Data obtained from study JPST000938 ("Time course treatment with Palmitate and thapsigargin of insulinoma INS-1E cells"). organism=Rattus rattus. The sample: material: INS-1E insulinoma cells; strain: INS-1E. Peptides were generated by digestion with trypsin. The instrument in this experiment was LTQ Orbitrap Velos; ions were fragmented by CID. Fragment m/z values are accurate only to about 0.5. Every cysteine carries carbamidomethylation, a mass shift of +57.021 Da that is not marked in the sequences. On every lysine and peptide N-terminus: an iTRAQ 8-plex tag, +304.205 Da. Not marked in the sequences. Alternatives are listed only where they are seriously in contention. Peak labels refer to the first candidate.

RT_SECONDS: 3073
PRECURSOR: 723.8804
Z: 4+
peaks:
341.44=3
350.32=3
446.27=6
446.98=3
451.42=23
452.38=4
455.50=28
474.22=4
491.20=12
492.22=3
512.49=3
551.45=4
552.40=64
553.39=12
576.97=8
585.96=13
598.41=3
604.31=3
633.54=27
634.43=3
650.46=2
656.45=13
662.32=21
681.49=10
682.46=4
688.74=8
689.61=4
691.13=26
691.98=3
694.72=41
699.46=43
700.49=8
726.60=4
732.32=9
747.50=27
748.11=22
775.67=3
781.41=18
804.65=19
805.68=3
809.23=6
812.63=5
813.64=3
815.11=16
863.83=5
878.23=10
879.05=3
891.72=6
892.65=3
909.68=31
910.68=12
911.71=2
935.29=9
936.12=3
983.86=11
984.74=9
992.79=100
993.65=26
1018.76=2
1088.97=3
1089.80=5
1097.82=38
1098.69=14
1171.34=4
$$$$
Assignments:
m/z 451.42: y1
m/z 552.40: y2
m/z 699.46: y3
m/z 350.32: y3++
m/z 812.63: y4
m/z 909.68: y5
m/z 681.49: b3
m/z 512.49: b6++
m/z 576.97: b7++
m/z 633.54: b8++
m/z 691.13: b9++
m/z 747.50: b10++
m/z 804.65: b11++
m/z 878.23: b12++
m/z 935.29: b13++
m/z 1097.82: b16++
m/z 1171.34: b17++
m/z 455.50: b5++ or y5++
m/z 992.79: y14++ or b14++
m/z 452.38: y1 iso1
m/z 553.39: y2 iso1
m/z 813.64: y4 iso1
m/z 910.68: y5 iso1
Interpretation: GYRDINEIDINM[Oxidation]NDPLFTK
Est. probability: 99%
PTMs: oxidation on M12
Calculated monoisotopic mass: 2891.4949 Da
Bond coverage: 14 of 18
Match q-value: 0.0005
Source protein: Neuroendocrine convertase 2 (Pcsk2, P28841)
Protein positions: 109-127
Neutral mass: 2891.492 Da
Order not fixed by the main ion series: G1-R3, D4-N6